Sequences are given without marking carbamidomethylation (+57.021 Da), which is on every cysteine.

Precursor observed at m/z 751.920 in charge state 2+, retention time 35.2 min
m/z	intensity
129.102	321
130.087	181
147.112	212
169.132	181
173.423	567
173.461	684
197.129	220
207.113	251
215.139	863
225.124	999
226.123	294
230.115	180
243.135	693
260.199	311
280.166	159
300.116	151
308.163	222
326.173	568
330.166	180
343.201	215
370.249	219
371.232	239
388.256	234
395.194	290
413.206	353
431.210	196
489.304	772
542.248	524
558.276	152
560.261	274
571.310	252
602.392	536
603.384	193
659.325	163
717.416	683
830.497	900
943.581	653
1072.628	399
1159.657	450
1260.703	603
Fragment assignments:
147.112  y1 +K
260.199  y2 +L
388.256  y3 +Q
489.304  y4 +T
602.392  y5 +I
717.416  y6 +D
830.497  y7 +L
943.581  y8 +L
1072.628  y9 +E
1159.657  y10 +S
1260.703  y11 +T
243.135  b2 +[Acetyl]-VT
431.210  b4 +TS
560.261  b5 +E
129.102  y1-H2O
130.087  y1-NH3
370.249  y3-H2O
371.232  y3-NH3
225.124  b2-H2O
326.173  b3-H2O
413.206  b4-H2O
542.248  b5-H2O
215.139  a2
230.115  internal TQ
330.166  internal SEL
343.201  internal ITQ
Match: [Acetyl]-VTTSELLDITQLK 90%
Modified residues: acetylation on the N-terminus | Chemical formula: C66H115N15O24 | Calculated mass: 1501.8239 Da | Share of listed intensity explained: 76% | Bond coverage: 11 of 12 | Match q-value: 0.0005 | Neutral mass: 1501.825 Da | Stretches of unproven order: V1-T2

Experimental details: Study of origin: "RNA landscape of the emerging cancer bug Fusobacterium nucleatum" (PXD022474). The sample was taken from Fusobacterium nucleatum subsp. nucleatum ATCC 23726. Conditions of this sample: strain: ATCC 23726. Enzymatic digestion was performed using trypsin. Fragmentation: HCD; instrument: Orbitrap Fusion.